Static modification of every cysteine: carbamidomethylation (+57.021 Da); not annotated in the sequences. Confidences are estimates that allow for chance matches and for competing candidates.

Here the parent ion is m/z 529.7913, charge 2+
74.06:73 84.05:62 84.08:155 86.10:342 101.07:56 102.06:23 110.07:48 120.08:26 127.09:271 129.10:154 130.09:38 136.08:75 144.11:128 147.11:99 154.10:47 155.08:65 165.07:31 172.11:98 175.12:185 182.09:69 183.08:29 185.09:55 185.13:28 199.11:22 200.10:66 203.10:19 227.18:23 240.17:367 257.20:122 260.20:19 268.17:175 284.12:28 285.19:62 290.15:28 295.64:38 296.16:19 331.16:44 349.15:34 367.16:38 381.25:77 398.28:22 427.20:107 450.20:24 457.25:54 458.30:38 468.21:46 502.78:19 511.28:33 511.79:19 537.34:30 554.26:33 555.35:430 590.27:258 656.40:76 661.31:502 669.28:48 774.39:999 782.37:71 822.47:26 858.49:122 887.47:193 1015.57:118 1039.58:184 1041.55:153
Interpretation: K[+43.0058]LLAYHDR (confidence 55%); else [+43.0058]-KLLAYHDR (confidence 30%)
Neutral mass: 1057.568 Da
Interpreted peaks (top candidate):
774.39 y6+
661.31 y5+
86.10 L/I immonium
590.27 y4+
887.47 y7+
175.12 y1+
268.17 b2-NH3+
144.11 a1+
257.20 a2+
427.20 y3+
381.25 b3-NH3+
136.08 Y immonium
285.19 b2+
110.07 H immonium
331.16 y5++
295.64 y4++
185.13 LA internal
290.15 y2+
227.18 LL internal
398.28 b3+

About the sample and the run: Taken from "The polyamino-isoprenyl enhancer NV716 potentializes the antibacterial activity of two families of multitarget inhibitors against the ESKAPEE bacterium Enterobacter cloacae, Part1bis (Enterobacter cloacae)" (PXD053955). Sample species: Enterobacter cloacae. The sample: strain: ATCC 23355; material: cell lysate; extract: streptavidin enrichment of click-labelled proteins. Enzymatic digestion was performed using trypsin. MS/MS acquired on Q Exactive Plus. The software merged each recognised isotope cluster into one peak at charge 1.